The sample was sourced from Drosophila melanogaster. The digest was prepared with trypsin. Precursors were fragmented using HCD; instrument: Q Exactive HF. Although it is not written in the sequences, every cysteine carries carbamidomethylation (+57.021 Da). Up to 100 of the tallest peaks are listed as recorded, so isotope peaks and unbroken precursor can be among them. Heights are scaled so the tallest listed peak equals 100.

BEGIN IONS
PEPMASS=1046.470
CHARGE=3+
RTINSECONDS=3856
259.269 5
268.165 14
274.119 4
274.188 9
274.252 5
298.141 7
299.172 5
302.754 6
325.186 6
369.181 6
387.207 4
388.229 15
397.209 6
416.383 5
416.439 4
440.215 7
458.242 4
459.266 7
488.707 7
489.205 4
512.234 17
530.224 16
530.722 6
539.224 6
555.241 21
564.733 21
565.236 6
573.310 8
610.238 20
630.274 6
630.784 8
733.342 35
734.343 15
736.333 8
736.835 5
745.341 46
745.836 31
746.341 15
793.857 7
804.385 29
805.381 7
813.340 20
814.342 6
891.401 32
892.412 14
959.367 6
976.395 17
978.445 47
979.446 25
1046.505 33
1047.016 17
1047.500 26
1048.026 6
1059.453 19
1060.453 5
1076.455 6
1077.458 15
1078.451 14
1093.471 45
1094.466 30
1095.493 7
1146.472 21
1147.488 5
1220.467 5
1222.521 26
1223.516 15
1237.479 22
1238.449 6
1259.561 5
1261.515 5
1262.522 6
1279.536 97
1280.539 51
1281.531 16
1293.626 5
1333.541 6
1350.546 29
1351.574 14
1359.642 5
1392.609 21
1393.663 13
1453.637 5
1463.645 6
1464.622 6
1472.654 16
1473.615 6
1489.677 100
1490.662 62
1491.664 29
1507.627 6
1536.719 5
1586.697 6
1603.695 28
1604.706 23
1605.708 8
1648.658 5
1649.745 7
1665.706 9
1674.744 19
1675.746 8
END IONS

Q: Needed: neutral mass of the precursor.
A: Multiplying (m/z − 1.00728) by 3 gives a neutral mass of 3136.388 Da.

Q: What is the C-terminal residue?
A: R, arginine.

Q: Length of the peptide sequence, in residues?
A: It contains 30 residues.

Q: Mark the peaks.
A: 274.188 [y2 +VR], 388.229 [y3 +N], 459.266 [y4 +A], 573.310 [y5 +N], 733.342 [y6 +C], 804.385 [y7 +A], 891.401 [y8 +S], 978.445 [y9 +S], 1093.471 [y10 +D], 1222.521 [y11 +E], 1279.536 [y12 +G], 1392.609 [y13 +L], 1489.677 [y14 +P], 745.341 [y14++], 1603.695 [y15 +N], 1674.744 [y16 +A], 298.141 [b3 +PAE], 369.181 [b4 +A], 440.215 [b5 +A], 555.241 [b6 +D], 813.340 [b9 +SGN], 976.395 [b10 +Y], 1077.458 [b11 +T], 1237.479 [b12 +C], 1350.546 [b13 +L], 1463.645 [b14 +L], 1076.455 [y10-NH3], 1261.515 [y12-H2O], 1262.522 [y12-NH3], 1472.654 [y14-NH3], 736.333 [y14-H2O++], 1586.697 [y15-NH3], 793.857 [y15-NH3++], 959.367 [b10-NH3], 1059.453 [b11-H2O], 1220.467 [b12-NH3], 1333.541 [b13-NH3], 268.165 [int. PLG], 299.172 [int. LAN], 325.186 [int. NPL], 387.207 [int. CLL], 397.209 [int. PLGE], 458.242 [int. CLLA], 512.234 [int. PLGED], 734.343 [y6 13C], 736.835 [y14-H2O++ 13C], 814.342 [b9 13C], 892.412 [y8 13C], 979.446 [y9 13C], 1060.453 [b11-H2O 13C], 1094.466 [y10 13C], 1223.516 [y11 13C], 1280.539 [y12 13C], 1604.706 [y15 13C], 1605.708 [y15 13C2], 1675.746 [y16 13C]

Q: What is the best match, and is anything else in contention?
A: PAEAADSGNYTCLLANPLGEDSSACNANVR (99%)

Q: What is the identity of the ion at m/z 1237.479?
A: Peak m/z 1237.479 -> b12: the first 12 residues (PAEAADSGNYTC), charge 1+.

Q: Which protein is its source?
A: Protein Obscurin (Obsc, A8DYP0), residues 2580 to 2609.